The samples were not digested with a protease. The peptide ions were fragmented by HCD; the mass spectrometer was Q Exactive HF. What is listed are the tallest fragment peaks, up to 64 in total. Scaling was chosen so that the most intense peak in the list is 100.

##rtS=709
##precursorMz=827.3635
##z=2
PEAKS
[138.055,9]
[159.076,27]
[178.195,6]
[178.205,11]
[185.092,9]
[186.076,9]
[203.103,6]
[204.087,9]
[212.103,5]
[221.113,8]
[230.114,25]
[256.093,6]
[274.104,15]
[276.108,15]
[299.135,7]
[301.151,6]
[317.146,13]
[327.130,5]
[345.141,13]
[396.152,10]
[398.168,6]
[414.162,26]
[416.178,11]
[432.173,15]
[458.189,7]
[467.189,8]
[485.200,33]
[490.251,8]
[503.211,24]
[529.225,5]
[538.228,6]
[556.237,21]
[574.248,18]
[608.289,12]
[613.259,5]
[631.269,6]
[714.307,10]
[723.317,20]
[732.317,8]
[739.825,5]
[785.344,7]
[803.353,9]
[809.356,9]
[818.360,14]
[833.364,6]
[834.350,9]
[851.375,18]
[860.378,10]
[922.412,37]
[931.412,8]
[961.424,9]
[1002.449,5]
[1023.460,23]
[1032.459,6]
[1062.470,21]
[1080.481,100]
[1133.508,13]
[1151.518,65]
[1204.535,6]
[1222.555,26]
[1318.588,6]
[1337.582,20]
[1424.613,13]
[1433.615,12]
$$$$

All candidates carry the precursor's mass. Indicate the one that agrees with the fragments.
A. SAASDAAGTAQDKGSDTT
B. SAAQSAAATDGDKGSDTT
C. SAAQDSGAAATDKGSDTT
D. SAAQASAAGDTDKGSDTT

A (SAASDAAGTAQDKGSDTT).

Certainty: secure
Fragment matches: {"1080.481": "y(11)", "1151.518": "y(12)", "922.412": "y(9)", "485.200": "b(6)-H2O", "159.076": "b(2)", "1222.555": "y(13)", "414.162": "b(5)-H2O", "230.114": "b(3)", "503.211": "b(6)", "1023.460": "y(10)", "1062.470": "y(11)-H2O", "556.237": "b(7)-H2O", "1337.582": "y(14)", "723.317": "y(7)", "851.375": "y(8)", "574.248": "b(7)", "432.173": "b(5)", "274.104": "internal ASD", "818.360": "precursor-H2O^2", "1133.508": "y(12)-H2O", "1424.613": "y(15)", "317.146": "b(4)", "345.141": "internal AASD", "608.289": "y(6)", "1433.615": "b(16)", "416.178": "internal TAQD", "714.307": "b(9)-H2O", "834.350": "y(8)-NH3", "803.353": "b(10)", "221.113": "y(2)", "732.317": "b(9)", "931.412": "b(11)", "785.344": "b(10)-H2O", "299.135": "b(4)-H2O", "1204.535": "y(13)-H2O", "1318.588": "b(15)", "833.364": "y(8)-H2O", "631.269": "b(8)", "256.093": "internal ASD-H2O", "301.151": "internal TAQ", "203.103": "y(2)-H2O", "212.103": "b(3)-H2O", "613.259": "b(8)-H2O"}